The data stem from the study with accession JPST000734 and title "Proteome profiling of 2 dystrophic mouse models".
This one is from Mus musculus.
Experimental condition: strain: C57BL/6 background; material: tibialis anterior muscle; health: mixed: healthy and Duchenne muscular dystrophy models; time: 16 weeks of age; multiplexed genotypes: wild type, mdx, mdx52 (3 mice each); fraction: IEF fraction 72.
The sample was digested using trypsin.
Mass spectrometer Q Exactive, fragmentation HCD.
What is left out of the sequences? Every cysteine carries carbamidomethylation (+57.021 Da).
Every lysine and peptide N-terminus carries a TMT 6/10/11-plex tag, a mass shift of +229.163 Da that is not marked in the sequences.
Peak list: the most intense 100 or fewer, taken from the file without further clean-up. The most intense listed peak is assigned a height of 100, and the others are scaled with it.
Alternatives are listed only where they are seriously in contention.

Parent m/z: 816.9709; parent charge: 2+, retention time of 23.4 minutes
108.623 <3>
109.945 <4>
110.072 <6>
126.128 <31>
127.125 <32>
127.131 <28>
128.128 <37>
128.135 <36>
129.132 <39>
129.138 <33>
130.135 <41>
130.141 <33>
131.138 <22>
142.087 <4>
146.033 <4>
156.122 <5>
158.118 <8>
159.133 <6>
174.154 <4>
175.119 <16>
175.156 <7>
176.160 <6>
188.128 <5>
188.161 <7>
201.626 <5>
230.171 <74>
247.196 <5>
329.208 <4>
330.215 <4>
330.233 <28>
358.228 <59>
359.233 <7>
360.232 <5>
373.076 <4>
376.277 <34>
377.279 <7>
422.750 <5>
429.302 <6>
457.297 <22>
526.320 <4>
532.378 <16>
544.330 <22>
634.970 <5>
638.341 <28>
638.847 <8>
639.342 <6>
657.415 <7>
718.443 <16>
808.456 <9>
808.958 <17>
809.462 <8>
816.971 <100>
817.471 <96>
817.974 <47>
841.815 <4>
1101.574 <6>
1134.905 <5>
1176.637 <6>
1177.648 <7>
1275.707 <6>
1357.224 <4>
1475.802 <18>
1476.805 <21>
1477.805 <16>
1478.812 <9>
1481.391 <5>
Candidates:
1) QVSIEEGERK - secure
Mods: only the fixed ones | Calculated monoisotopic mass: 1631.9248 Da | Error: +1.5 ppm | Intensity explained: 77% | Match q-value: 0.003 | Neutral mass: 1631.927 Da
Ions assigned: [(376.277, "y1 +K"), (532.378, "y2 +R"), (718.443, "y4 +GE"), (1176.637, "y8"), (1275.707, "y9 +V"), (358.228, "b1 +Q"), (457.297, "b2 +V"), (544.330, "b3 +S"), (657.415, "b4 +I"), (1101.574, "b8"), (526.320, "b3-H2O"), (330.233, "a1"), (429.302, "a2"), (808.456, "precursor-NH3^2"), (816.971, "precursor^2"), (230.171, "intact tag"), (126.128, "reporter ion"), (127.125, "reporter ion"), (127.131, "reporter ion"), (128.128, "reporter ion"), (128.135, "reporter ion"), (129.132, "reporter ion"), (129.138, "reporter ion"), (130.135, "reporter ion"), (130.141, "reporter ion"), (131.138, "reporter ion"), (359.233, "b1 iso1"), (377.279, "y1 iso1"), (817.471, "precursor^2 iso1"), (817.974, "precursor^2 iso2"), (1177.648, "y8 iso1")]